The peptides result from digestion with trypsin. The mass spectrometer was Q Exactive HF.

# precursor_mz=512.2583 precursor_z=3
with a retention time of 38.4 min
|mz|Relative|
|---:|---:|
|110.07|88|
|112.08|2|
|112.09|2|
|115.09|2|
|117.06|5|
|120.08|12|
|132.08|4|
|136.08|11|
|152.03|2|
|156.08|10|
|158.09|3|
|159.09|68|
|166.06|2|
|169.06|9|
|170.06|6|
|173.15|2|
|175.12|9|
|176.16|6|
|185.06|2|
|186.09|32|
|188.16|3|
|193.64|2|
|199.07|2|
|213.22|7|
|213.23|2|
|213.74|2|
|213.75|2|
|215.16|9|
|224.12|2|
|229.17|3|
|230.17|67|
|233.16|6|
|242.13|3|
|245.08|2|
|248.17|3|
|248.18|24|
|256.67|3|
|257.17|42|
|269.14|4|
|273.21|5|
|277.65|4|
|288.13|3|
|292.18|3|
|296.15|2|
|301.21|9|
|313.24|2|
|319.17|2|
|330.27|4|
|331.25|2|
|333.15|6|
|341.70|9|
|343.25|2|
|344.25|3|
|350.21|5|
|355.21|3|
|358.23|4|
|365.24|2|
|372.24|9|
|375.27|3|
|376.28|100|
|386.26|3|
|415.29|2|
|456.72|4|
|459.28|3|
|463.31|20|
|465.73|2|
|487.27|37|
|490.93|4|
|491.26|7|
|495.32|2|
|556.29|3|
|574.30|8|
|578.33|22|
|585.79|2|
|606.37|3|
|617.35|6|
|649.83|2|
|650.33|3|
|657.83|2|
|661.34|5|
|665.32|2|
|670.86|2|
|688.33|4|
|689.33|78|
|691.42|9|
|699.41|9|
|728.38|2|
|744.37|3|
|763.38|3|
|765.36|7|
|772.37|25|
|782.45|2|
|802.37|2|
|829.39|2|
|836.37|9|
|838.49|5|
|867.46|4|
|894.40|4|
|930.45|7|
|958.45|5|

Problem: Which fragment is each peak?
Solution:
376.28	y1
257.17	y2++
699.41	y3
350.21	y3++
301.21	b1
372.24	b2
487.27	b3
574.30	b4
689.33	b5
836.37	b6
495.32	y2-H2O
341.70	y3-NH3++
782.45	y4-CH4SO
556.29	b4-H2O
772.37	b6-CH4SO
958.45	b7-CH4SO
273.21	a1
344.25	a2
459.28	a3
661.34	a5
490.93	p-CH4SO+++
110.07	immonium H
159.09	immonium W
230.17	cleaved tag
491.26	p-CH4SO+++ 13C

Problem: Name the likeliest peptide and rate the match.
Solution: [TMT6plex]-AADSDM[Oxidation]WHK[TMT6plex]
Confidence in the match: high
Next best: none found

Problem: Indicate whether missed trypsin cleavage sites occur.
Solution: Count: 0.

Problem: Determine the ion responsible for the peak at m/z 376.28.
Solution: m/z 376.28 is due to y1, that is, the last residue (K), charge 1+.